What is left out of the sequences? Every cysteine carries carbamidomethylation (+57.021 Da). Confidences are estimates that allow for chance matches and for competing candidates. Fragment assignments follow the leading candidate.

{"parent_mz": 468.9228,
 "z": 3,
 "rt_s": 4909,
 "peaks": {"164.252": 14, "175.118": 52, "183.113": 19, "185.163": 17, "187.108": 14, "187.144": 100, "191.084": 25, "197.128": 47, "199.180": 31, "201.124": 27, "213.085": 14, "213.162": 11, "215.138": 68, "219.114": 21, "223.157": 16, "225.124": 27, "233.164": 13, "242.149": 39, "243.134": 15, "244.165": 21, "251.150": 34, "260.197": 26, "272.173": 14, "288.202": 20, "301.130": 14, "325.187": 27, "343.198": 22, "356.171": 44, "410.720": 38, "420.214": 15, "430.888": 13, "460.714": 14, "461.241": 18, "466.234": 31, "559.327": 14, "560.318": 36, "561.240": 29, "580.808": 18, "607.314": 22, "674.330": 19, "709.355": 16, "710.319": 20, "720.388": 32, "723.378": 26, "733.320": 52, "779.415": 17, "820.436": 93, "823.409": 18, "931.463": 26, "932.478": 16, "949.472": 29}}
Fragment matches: y2 +LK at 260.20 | y4 +YH at 560.32 | y5 +Y at 723.38 | y6 +P at 820.44 | y6^2 at 410.72 | y7 +E at 949.47 | b2 +IQ at 242.15 | b3 +T at 343.20 | y7-18 at 931.46 | y7-18^2 at 466.23 | b2-17 at 225.12 | b3-18 at 325.19 | internal PYYHL at 674.33
Best candidate: IQTIEPYYHLK - secure, 99%
Elemental formula: C67H101N15O18
Monoisotopic mass: 1403.7449 Da
Error: +1.2 ppm
Explained intensity: 31%
Bonds covered: 7 of 10
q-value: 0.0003
Neutral mass: 1403.747 Da

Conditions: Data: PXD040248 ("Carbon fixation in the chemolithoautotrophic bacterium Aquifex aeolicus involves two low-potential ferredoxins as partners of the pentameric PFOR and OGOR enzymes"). The sample comes from Aquifex aeolicus. Conditions of this sample: strain: VF5; material: cells; medium: SME mineral medium with thiosulfate under H2/CO2; time: late exponential phase; extract: total protein extract (5% SDS), S-Trap digestion. Proteolysis was carried out with trypsin. Mass spectrometer: Q Exactive. Fragmentation method: HCD.